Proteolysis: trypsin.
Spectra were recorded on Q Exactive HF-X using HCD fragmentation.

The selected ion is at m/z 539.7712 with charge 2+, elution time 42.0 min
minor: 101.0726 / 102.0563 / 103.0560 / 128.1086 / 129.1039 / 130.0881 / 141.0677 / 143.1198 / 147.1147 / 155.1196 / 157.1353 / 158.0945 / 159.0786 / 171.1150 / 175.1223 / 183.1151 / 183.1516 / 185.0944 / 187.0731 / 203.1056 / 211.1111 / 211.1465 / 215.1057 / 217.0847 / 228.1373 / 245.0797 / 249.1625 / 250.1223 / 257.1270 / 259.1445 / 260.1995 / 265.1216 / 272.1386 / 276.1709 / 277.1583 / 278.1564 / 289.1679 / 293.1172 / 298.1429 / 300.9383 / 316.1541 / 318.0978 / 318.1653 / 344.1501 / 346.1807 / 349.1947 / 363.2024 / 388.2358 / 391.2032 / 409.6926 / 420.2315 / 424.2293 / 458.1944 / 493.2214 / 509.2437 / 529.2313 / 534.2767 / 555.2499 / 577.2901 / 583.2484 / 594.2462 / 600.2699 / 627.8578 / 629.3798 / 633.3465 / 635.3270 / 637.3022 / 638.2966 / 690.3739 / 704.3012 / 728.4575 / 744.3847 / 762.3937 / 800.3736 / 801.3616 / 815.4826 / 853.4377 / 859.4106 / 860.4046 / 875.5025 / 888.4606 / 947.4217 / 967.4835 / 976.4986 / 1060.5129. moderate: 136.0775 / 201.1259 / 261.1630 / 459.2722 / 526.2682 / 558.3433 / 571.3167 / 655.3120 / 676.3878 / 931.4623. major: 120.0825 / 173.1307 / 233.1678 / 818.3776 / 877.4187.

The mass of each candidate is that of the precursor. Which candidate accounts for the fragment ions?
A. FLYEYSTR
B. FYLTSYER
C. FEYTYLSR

A - FLYEYSTR. b and y ion matches: 10 for A, 4 for B and 3 for C.

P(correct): 0.99
Interpreted peaks: 175.1223 -> y1+; 276.1709 -> y2+; 363.2024 -> y3+; 526.2682 -> y4+; 655.3120 -> y5+; 818.3776 -> y6+; 409.6926 -> y6++; 931.4623 -> y7+; 261.1630 -> b2+; 424.2293 -> b3+; 158.0945 -> y1-NH3+; 259.1445 -> y2-NH3+; 509.2437 -> y4-NH3+; 637.3022 -> y5-H2O+; 800.3736 -> y6-H2O+; 233.1678 -> a2+; 249.1625 -> internal LY-CO; 265.1216 -> internal YE-CO; 277.1583 -> internal LY; 293.1172 -> internal YE; 102.0563 -> immonium E; 120.0825 -> immonium F; 136.0775 -> immonium Y
Likely co-fragmented peptide: KMADEEVSGLVAVNR, 3+, precursor 539.96. Ions: 289.1679 -> y2+; 388.2358 -> y3+; 459.2722 -> y4+; 558.3433 -> y5+; 704.3012 -> b6+; 815.4826 -> y8+; 947.4217 -> b9+; 1060.5129 -> b10+